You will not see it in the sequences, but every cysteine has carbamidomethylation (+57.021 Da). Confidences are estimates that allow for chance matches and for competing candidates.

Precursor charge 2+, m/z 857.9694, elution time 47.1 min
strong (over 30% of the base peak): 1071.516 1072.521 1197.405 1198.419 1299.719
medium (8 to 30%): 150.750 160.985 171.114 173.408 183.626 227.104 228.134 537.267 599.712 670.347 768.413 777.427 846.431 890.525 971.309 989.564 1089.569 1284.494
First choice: LNNGPVMVLFLDINR
Probability: 0.90
Modifications: none
Molecular formula: C77H127N21O21S
Calculated monoisotopic mass: 1713.9236 Da
Error: +0.4 ppm
Matched intensity: 19%
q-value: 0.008
From protein: Cyclic di-GMP phosphodiesterase Gmr (gmr5, A0A0D8FU03)
Location: 399-413
Organism: Ferrimicrobium acidiphilum
Observed mass: 1713.924 Da
Residues the ladder does not order: L1-N2, N3-M7, F10-R15
Assignments:
y6+ 777.427
y7+ +L 890.525
y8+ +V 989.564
b2+ +LN 228.134
y11-NH3+ 1299.719

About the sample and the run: The material is from Ferrimicrobium acidiphilum DSM 19497. Digest: trypsin. Recorded with HCD fragmentation (instrument: Orbitrap Fusion).